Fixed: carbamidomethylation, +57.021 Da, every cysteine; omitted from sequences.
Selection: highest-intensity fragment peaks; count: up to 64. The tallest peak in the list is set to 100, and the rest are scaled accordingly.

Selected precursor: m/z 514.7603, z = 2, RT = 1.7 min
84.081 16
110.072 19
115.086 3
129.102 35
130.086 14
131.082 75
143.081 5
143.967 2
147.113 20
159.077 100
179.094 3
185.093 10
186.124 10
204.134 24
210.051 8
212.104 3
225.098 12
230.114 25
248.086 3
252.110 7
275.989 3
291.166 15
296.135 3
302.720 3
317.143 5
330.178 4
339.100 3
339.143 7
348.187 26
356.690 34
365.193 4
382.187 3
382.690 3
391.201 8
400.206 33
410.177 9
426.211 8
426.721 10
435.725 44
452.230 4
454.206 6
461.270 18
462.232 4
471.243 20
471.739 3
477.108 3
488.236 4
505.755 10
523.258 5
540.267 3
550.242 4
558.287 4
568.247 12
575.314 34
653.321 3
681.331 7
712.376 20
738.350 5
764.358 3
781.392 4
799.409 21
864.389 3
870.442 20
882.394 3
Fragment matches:
147.11 y(1) +K
204.13 y(2) +G
291.17 y(3) +S
348.19 y(4) +G
461.27 y(5) +I
575.31 y(6) +N
712.38 y(7) +H
356.69 y(7)^2+
799.41 y(8) +S
400.21 y(8)^2+
870.44 y(9) +A
435.73 y(9)^2+
471.24 y(10)^2+ +A
159.08 b(2) +SA
230.11 b(3) +A
317.14 b(4) +S
454.21 b(5) +H
568.25 b(6) +N
681.33 b(7) +I
738.35 b(8) +G
129.10 y(1)-H2O
130.09 y(1)-NH3
186.12 y(2)-H2O
330.18 y(4)-H2O
558.29 y(6)-NH3
781.39 y(8)-H2O
391.20 y(8)-H2O^2+
426.72 y(9)-H2O^2+
462.23 y(10)-H2O^2+
212.10 b(3)-H2O
550.24 b(6)-H2O
864.39 b(10)-H2O
131.08 a(2)
426.21 a(5)
505.76 p-H2O^2+
115.09 internal AA-CO
143.08 internal AA
225.10 internal SH
252.11 internal HN
296.14 internal ASH
339.14 internal SHN
365.19 internal HNI
410.18 internal ASHN
84.08 Imm-K-NH3
110.07 Imm-H
Best candidate: SAASHNIGSGK
Estimated confidence: near certain, 99%
Molecular formula: C41H69N15O16; Calculated monoisotopic mass: 1027.5047 Da; Mass error: +1.3 ppm; From protein: Probable voltage-dependent anion-selective channel (vdac-1, Q21752); Location: 44-54; Organism: Caenorhabditis elegans; Neutral mass: 1027.506 Da; Residues the ladder does not order: none

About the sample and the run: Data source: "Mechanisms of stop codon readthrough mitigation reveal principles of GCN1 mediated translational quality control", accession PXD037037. The study covers Caenorhabditis elegans and Homo sapiens. enzyme=trypsin. Mass spectrometer: Q Exactive HF. Fragmentation method: HCD.